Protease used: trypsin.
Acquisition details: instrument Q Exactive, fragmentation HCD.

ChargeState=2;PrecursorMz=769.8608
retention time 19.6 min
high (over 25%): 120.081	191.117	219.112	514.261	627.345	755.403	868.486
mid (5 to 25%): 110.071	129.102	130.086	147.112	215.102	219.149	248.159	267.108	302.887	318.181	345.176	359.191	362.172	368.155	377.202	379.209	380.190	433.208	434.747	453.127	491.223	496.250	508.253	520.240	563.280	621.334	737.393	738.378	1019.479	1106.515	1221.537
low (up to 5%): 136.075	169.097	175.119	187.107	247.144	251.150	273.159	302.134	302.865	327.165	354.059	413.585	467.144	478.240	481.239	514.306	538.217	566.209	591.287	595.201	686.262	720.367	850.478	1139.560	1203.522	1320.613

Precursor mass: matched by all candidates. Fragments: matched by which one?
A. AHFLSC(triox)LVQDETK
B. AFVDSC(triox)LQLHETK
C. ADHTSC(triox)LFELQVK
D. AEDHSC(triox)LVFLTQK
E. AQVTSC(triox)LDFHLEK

B, namely AFVDSC(triox)LQLHETK. For the b and y ions, the match counts are 3 for A, 16 for B, 2 for C, 1 for D and 1 for E.

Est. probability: 90%
Labelled peaks:
110.071	H immonium
120.081	F immonium
129.102	y1-18
130.086	y1-17
147.112	y1
187.107	int. VD-28
191.117	a2
215.102	int. VD
219.112	b2
219.149	int. FV-28
247.144	int. FV
248.159	y2
251.150	int. LH
267.108	int. HE
302.134	int. VDS
318.181	b3
354.059	int. DSC(triox)
359.191	y3-18
362.172	int. FVD
368.155	int. HET
377.202	y3
379.209	int. QLH
380.190	int. LHE
433.208	b4
434.747	y7^2
453.127	int. VDSC(triox)
467.144	int. DSC(triox)L
481.239	int. LHET
496.250	y4-18
508.253	int. QLHE
514.261	y4
520.240	b5
627.345	y5
737.393	y6-18
738.378	y6-17
755.403	y6
850.478	y7-18
868.486	y7
1019.479	y8
1106.515	y9
1203.522	y10-18
1221.537	y10
1320.613	y11